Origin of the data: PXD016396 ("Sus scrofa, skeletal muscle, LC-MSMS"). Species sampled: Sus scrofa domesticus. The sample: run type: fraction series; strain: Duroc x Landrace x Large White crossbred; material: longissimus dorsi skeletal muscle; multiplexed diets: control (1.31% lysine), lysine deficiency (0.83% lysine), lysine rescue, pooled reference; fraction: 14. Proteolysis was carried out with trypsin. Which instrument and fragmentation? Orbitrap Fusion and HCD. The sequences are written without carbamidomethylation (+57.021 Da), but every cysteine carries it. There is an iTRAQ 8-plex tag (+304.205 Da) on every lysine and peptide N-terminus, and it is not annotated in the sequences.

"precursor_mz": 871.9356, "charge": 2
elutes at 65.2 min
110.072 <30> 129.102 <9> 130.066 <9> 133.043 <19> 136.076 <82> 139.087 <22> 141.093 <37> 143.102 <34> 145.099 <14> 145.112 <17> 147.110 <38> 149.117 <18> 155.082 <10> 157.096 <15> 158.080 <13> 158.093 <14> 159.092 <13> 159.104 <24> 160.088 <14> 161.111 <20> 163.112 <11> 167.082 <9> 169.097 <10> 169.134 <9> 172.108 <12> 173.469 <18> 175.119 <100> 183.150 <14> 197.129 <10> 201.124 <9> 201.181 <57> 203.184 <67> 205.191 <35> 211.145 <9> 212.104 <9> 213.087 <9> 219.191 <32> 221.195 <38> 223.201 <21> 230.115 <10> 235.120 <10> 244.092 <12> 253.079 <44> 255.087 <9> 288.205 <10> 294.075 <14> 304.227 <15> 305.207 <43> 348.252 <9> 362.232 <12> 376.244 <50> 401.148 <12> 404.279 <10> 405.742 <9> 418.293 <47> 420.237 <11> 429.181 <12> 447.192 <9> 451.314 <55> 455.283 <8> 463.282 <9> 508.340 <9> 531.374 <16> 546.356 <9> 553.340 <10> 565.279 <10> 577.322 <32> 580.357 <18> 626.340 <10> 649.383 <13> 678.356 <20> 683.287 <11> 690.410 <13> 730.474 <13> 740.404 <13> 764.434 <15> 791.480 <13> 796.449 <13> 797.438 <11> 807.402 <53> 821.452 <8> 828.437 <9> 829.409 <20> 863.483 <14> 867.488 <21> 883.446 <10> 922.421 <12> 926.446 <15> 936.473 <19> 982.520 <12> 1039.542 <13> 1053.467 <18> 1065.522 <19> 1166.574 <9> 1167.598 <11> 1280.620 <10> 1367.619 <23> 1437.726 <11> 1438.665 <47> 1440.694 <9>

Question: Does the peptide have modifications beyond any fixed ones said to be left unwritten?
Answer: No, none.

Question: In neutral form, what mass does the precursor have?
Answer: 1741.857 Da, obtained as 2 × (m/z − 1.00728).

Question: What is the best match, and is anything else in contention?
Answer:
1. ASNIMDELFQDR, 0.99

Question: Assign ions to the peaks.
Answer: y1-NH3 at 158.093, y1 at 175.119, a1 at 348.252, b1 at 376.244, b2 at 463.282, y4 at 565.279, b3 at 577.322, y5 at 678.356, b4 at 690.410, y6 at 807.402, b5 at 821.452, y7 at 922.421, b6 at 936.473, y8 at 1053.467, b7 at 1065.522, y9 at 1166.574, y11 at 1367.619

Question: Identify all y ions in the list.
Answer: y1, y4, y5, y6, y7, y8, y9 and y11.